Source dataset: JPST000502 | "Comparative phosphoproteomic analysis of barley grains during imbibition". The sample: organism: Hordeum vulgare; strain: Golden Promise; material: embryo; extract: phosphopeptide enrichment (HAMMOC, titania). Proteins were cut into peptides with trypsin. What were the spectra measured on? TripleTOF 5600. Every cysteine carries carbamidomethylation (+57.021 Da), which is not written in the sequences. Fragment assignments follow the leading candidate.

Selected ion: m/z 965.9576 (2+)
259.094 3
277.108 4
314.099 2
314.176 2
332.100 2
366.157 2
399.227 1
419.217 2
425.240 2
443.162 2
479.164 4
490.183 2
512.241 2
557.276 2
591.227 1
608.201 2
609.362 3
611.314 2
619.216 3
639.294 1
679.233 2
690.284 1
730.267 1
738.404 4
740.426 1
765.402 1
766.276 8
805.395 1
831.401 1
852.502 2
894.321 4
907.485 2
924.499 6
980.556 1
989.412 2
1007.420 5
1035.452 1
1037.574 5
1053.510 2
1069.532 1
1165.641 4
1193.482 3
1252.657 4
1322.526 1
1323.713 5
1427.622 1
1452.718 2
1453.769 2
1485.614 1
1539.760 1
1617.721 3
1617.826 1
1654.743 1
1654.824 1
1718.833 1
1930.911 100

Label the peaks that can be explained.
277.108: y2 +EE, 479.164: y4 +SD, 608.201: y5 +E, 679.233: y6 +A, 766.276: y7 +S, 894.321: y8 +Q, 1007.420: y9 +L, 1193.482: y10 +W, 1322.526: y11 +E, 1617.721: y14 +PVV, 609.362: b6, 738.404: b7 +E, 924.499: b8 +W, 1037.574: b9 +L, 1165.641: b10 +Q, 1252.657: b11 +S, 1323.713: b12 +A, 1539.760: b14 +ES, 1654.824: b15 +D, 259.094: y2-H2O, 989.412: y9-H2O, 907.485: b8-NH3, 425.240: internal PVVE, 611.314: internal PVVEW

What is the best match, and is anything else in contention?
NAKPVVEWLQSAESDEE (almost certain, 99%)

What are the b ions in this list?
b6, b7, b8, b9, b10, b11, b12, b14 and b15.

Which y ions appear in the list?
y2, y4, y5, y6, y7, y8, y9, y10, y11 and y14.